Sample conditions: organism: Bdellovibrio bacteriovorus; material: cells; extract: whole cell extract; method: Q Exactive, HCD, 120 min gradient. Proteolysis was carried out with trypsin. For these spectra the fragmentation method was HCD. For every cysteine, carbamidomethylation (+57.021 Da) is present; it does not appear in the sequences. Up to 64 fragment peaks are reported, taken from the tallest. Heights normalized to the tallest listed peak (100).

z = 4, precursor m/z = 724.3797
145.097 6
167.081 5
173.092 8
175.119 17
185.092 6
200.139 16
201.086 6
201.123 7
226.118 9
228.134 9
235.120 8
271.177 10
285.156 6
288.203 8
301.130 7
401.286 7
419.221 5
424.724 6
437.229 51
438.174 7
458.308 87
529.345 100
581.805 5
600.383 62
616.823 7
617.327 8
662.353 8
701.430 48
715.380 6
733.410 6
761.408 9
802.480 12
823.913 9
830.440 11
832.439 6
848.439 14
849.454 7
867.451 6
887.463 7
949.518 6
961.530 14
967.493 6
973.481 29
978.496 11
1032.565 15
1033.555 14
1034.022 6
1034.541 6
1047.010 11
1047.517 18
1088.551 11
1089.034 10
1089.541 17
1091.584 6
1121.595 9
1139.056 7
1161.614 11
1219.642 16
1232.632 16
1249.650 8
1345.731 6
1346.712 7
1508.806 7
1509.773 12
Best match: WLHPQVSLAEALYHQGDFTTAAGILR
Confidence: 0.99
Modifications: none | Organism: Bdellovibrio bacteriovorus | Precursor neutral mass: 2893.490 Da
Labelled peaks: 529.35 y5+ | 458.31 y4+ | 600.38 y6+ | 437.23 b3+ | 701.43 y7+ | 973.48 b17++ | 1047.52 b18++ iso1 | 1089.54 b19-NH3++ iso1 | 175.12 y1+ | 200.14 int QV-CO | 1232.63 b11+ | 1032.57 b9+ | 848.44 b7+ | 961.53 b8+ | 802.48 y8+ | 1161.61 b10+ | 1047.01 b18++ | 271.18 y2-NH3+ | 1089.03 b19-NH3++ | 228.13 int QV | 226.12 int PQ | 761.41 b6+ | 1121.60 y11+ | 288.20 y2+ | 173.09 int TA | 235.12 int HP | 1249.65 y12+ | 617.33 b11++ iso1 | 401.29 y3+ | 616.82 b11++ | 201.12 int SL | 301.13 int YH | 438.17 int HQGD | 1139.06 b20-H2O++ | 887.46 b15++ | 967.49 y18++ | 201.09 int AE | 733.41 a6+ | 145.10 int TA-CO | 867.45 y16++ | 424.72 b7++ | 1345.73 b12+ | 419.22 b3-H2O+